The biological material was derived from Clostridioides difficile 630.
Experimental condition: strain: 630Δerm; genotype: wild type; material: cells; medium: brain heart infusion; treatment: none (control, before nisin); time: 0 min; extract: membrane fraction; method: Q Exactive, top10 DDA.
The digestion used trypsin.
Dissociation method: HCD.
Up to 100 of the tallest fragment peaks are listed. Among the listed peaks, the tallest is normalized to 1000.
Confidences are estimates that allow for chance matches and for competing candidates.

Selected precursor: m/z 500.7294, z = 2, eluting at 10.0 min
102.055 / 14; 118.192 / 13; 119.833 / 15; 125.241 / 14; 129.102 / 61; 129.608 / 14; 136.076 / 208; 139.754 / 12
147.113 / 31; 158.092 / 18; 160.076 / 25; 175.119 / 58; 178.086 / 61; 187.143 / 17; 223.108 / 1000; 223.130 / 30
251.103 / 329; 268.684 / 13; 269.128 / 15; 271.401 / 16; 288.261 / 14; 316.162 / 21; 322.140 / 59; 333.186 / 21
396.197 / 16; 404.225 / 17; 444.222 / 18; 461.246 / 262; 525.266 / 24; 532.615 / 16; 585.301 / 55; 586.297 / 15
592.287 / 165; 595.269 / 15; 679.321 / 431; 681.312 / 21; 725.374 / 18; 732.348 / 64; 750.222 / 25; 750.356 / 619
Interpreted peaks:
175.12,y1
333.19,y3
404.23,y4
461.25,y5
592.29,y6
679.32,y7
750.36,y8
251.10,b2
322.14,b3
158.09,y1-NH3
316.16,y3-NH3
444.22,y5-NH3
732.35,y8-H2O
223.11,a2
136.08,immonium Y
Ranking:
- SYASMGAGTR | very high
Protein: Membrane protein (CD630_12840, Q18BE5)
Protein positions: 76-85
Taxon: Clostridioides difficile